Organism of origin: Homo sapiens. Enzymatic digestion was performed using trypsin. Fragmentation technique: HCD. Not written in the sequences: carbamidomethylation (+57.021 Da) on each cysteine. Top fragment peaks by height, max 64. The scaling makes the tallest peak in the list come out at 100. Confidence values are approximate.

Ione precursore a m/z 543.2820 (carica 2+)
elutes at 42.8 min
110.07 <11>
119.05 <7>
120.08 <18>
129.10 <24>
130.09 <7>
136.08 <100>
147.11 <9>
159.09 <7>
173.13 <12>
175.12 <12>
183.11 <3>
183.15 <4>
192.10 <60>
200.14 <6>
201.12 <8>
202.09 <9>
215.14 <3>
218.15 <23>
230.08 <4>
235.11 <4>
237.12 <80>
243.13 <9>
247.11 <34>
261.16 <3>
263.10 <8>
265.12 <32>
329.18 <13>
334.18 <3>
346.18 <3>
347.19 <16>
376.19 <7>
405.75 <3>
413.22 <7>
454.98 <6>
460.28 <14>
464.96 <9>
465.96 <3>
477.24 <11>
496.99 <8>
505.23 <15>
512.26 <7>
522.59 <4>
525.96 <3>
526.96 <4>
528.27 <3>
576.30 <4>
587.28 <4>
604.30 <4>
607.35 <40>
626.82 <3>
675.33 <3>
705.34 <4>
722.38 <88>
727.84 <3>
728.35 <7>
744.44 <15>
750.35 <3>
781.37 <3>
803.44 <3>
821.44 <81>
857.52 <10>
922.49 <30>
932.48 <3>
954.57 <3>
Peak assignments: 147.11 y1, 218.15 y2, 347.19 y3, 460.28 y4, 607.35 y5, 722.38 y6, 821.44 y7, 922.49 y8, 265.12 b2, 129.10 y1-H2O, 130.09 y1-NH3, 200.14 y2-H2O, 201.12 y2-NH3, 329.18 y3-H2O, 705.34 y6-NH3, 803.44 y7-H2O, 247.11 b2-H2O, 346.18 b3-H2O, 237.12 a2, 215.14 LE-CO internal, 235.11 N[Deamidated]F-CO internal, 243.13 LE internal, 261.16 FL internal, 263.10 N[Deamidated]F internal, 376.19 N[Deamidated]FL internal, 505.23 N[Deamidated]FLE internal, 120.08 Imm-F, 136.08 Imm-Y
Match: YTVN[Deamidated]FLEAK
Estimated probability: 99%
Modified residues: deamidation on N4
Elemental formula: C51H76N10O16
Precursor mass error: +4.9 ppm
Backbone bonds with an ion: 8 of 8
Protein: Histone-arginine methyltransferase CARM1 (CARM1, Q86X55)
Residues: 355-363
Observed mass: 1084.549 Da